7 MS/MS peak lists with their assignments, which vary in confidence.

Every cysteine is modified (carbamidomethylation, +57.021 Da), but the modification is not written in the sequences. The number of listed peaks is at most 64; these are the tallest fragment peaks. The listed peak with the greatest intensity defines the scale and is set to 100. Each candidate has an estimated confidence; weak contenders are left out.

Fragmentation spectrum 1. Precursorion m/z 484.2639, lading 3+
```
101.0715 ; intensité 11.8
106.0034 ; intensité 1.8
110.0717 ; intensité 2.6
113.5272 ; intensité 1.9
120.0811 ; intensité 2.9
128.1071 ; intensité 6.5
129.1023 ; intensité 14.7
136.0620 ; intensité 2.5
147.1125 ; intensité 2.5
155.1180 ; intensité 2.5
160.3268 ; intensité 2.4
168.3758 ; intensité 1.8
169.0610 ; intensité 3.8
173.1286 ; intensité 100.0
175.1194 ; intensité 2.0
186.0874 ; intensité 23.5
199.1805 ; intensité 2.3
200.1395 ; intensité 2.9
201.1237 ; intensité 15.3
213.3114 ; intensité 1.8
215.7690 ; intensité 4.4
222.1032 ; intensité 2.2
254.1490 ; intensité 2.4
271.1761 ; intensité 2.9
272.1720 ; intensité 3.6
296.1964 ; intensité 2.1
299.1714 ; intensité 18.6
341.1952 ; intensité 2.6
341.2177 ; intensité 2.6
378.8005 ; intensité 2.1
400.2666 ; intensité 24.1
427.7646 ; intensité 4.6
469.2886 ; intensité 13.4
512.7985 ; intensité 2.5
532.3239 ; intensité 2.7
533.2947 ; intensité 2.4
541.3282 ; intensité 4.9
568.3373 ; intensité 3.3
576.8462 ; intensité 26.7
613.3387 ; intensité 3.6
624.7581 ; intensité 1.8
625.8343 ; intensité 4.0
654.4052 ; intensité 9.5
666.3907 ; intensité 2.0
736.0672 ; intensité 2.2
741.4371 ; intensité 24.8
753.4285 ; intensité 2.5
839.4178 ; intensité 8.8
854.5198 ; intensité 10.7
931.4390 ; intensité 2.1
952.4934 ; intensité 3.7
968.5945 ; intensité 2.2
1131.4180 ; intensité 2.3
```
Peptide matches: {"TVANLLSGKS[+79.9663]PRK": "confident"}
Modified residues: phosphorylation on S10 | Share of listed intensity explained: 77% | Bond coverage: 6 of 12
Annotated peaks: 129.1023 y1-18, 147.1125 y1, 173.1286 a2, 186.0874 internal AN, 201.1237 b2, 254.1490 b3-18, 299.1714 internal ANL, 341.2177 internal NLL, 400.2666 y3, 427.7646 y8-98^2+, 469.2886 y4-98, 533.2947 y9^2+, 541.3282 y10-98^2+, 576.8462 y11-98^2+, 625.8343 y11^2+, 654.4052 y6-98, 741.4371 y7-98, 839.4178 y7, 854.5198 y8-98, 952.4934 y8

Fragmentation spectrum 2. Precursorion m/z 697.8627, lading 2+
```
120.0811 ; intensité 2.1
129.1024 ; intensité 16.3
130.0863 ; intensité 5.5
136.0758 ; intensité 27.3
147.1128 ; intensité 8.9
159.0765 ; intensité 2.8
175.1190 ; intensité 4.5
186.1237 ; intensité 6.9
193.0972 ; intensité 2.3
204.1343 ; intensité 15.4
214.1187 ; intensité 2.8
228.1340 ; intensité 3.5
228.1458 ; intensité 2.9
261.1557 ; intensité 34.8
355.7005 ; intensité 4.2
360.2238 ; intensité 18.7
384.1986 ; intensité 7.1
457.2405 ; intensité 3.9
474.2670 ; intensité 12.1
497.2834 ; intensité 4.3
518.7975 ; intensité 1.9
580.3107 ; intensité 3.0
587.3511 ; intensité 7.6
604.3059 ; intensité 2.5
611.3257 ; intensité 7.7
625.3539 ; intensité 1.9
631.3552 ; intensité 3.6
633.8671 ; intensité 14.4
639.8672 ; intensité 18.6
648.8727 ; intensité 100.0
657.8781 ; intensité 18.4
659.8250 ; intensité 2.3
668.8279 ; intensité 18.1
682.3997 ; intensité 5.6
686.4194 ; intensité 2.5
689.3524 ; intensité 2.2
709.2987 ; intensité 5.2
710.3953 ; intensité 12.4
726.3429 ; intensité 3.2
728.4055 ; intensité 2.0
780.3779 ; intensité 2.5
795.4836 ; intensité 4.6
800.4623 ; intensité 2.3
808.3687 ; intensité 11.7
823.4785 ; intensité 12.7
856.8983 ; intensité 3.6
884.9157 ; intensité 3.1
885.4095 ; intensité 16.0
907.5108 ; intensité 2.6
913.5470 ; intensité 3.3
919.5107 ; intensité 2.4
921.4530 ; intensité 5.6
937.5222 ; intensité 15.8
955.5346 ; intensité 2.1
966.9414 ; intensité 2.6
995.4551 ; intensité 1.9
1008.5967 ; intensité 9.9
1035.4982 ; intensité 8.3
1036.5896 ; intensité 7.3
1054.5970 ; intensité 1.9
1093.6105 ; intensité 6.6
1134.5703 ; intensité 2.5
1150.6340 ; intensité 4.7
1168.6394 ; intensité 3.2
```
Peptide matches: {"LIIS[+79.9663]RQEDRGK": "fairly confident"}
Modified residues: phosphorylation on S4 | Share of listed intensity explained: 30% | Bond coverage: 3 of 10
Annotated peaks: 129.1024 y1-18, 130.0863 y1-17, 147.1128 y1, 186.1237 y2-18, 204.1343 y2, 604.3059 y5, 648.8727 precursor-98^2+, 689.3524 precursor-17^2+, 1093.6105 b9-98, 1150.6340 b10-98

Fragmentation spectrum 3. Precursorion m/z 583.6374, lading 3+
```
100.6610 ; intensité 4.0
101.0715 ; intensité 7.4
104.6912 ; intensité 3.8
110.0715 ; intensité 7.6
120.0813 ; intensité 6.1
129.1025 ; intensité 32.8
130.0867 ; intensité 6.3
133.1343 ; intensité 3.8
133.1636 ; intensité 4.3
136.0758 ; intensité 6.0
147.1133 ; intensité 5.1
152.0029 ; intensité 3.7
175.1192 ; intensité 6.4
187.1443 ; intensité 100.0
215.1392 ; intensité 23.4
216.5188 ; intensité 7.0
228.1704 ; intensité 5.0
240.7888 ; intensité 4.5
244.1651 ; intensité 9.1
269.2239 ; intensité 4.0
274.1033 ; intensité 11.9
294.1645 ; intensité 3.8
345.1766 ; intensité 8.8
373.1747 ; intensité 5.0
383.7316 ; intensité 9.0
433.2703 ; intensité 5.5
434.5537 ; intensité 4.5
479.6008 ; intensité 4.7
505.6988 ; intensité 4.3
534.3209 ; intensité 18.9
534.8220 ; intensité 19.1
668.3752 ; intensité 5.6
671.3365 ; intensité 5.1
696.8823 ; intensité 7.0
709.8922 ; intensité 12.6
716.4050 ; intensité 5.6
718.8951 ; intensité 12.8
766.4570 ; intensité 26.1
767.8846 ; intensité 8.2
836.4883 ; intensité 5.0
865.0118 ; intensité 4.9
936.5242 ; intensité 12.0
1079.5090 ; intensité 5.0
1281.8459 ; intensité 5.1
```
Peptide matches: unidentified

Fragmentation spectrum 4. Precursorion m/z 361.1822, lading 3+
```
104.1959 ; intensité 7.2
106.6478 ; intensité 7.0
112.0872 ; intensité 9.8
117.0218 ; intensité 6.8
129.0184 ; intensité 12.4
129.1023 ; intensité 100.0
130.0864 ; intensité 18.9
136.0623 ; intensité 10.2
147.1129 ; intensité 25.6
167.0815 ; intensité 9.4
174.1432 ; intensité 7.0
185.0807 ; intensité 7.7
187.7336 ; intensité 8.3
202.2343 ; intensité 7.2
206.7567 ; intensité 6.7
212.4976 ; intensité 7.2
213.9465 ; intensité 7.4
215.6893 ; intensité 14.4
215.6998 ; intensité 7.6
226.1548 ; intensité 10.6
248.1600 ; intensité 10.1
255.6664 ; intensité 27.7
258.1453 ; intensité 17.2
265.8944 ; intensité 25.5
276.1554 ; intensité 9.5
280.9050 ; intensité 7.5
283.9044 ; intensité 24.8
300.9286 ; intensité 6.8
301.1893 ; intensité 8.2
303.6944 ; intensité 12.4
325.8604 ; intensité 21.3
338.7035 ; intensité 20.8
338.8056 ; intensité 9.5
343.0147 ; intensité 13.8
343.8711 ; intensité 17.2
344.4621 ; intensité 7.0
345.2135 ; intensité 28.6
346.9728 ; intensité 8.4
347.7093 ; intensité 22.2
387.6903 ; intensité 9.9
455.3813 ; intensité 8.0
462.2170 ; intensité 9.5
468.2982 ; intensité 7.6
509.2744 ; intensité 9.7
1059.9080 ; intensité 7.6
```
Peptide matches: none found

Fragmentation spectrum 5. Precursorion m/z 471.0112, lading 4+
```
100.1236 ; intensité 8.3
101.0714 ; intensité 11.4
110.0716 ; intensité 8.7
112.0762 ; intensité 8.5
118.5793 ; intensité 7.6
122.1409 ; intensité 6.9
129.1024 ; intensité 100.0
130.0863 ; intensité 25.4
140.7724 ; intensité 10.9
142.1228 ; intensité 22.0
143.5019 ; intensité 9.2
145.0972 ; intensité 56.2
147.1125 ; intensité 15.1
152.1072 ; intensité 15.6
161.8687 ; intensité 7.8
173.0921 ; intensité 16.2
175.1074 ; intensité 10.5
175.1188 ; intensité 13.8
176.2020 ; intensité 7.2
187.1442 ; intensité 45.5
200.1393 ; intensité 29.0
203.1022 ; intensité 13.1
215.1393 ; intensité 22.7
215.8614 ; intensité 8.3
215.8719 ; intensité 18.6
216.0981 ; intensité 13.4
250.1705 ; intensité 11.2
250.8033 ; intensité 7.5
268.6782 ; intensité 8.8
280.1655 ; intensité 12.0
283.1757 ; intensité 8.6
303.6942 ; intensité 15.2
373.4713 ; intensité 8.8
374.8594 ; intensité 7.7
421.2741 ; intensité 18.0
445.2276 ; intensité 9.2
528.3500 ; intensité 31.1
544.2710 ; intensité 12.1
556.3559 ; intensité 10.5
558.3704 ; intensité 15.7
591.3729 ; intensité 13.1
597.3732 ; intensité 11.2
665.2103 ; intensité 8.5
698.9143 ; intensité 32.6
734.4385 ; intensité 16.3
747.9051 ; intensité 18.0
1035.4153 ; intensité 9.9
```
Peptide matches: none found

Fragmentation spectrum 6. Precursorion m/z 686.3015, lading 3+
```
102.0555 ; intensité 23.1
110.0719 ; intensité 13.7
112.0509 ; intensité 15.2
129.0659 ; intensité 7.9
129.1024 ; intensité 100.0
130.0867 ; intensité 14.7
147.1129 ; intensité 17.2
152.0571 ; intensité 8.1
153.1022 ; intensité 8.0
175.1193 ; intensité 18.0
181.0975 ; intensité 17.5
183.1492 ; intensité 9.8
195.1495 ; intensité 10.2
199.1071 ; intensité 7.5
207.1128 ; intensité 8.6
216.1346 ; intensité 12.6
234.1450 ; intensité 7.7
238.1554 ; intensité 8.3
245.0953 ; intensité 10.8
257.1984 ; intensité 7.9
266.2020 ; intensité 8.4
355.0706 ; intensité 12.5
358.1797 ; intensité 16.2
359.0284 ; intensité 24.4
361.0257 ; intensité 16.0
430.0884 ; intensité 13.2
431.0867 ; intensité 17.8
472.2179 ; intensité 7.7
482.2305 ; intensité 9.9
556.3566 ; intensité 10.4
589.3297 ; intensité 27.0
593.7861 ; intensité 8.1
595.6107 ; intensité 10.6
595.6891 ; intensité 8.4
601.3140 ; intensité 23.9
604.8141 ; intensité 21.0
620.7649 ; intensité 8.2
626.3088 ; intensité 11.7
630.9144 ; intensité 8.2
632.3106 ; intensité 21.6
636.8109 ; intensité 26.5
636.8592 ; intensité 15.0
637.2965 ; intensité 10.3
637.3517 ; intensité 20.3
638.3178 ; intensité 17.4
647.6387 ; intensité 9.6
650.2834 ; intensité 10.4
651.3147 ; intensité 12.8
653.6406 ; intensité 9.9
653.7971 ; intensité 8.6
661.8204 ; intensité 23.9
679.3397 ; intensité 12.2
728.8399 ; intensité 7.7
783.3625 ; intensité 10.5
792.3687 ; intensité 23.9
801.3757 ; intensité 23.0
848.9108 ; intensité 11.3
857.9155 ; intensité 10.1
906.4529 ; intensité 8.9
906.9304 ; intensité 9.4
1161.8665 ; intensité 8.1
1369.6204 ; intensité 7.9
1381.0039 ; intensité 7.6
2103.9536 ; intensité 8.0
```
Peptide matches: no reliable match

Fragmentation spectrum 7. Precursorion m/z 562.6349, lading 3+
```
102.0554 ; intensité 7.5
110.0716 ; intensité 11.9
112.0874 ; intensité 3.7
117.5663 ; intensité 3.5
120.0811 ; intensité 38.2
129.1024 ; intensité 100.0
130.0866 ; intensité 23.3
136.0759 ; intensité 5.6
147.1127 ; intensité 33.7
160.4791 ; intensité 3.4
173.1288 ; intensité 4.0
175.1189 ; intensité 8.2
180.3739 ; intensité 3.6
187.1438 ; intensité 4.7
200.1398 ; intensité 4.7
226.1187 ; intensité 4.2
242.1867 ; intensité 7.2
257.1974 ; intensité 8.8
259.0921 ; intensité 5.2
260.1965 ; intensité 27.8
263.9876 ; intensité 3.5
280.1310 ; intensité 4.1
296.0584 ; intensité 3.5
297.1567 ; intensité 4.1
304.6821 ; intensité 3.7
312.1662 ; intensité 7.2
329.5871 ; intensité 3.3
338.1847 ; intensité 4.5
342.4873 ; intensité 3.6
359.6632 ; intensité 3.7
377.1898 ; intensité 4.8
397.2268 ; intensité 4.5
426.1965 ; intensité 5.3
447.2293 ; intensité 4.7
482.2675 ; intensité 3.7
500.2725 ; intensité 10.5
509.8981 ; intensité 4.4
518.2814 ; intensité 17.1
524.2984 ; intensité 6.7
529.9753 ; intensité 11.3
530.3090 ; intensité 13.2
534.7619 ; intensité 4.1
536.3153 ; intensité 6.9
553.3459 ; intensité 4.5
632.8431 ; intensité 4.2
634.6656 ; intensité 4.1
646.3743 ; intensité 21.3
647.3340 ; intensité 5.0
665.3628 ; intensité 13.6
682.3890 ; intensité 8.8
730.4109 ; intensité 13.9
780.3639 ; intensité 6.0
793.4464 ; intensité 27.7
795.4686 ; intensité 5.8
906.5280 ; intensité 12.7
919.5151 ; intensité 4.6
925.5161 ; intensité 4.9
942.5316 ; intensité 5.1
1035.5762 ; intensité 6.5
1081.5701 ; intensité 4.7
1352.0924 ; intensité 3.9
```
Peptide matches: {"KKS[+79.9663]NLELFKEELK": "confident"}
Modified residues: phosphorylation on S3 | Share of listed intensity explained: 70% | Bond coverage: 8 of 12
Annotated peaks: 102.0554 imm E, 120.0811 imm F, 129.1024 b2^2+, 130.0866 y1-17, 147.1127 y1, 242.1867 y2-18, 257.1974 b2, 259.0921 internal EE, 260.1965 y2, 397.2268 y6^2+, 447.2293 b7^2+, 500.2725 y4-18, 518.2814 y4, 529.9753 precursor-98^3+, 530.3090 precursor-98^3+ iso1, 553.3459 b5-98, 646.3743 y5, 682.3890 b6-98, 730.4109 y12-98^2+, 780.3639 b6, 793.4464 y6, 795.4686 b7-98, 906.5280 y7, 942.5316 b8-98, 1035.5762 y8

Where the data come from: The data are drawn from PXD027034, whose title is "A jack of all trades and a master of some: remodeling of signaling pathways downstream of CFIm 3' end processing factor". The analysed material came from Homo sapiens. The study examines the signalling pathways downstream of the mammalian 3' end processing factor CFIm. Human cell lines with siRNA knockdown or stable overexpression of CFIm25 (NUDT21) or CFIm68 (CPSF6) were profiled by multi-omics, including TMT-labelled proteome and phosphoproteome analysis. These runs are phosphopeptide-enriched TMT pools that each combine several conditions. The instrument in this experiment was Q Exactive HF.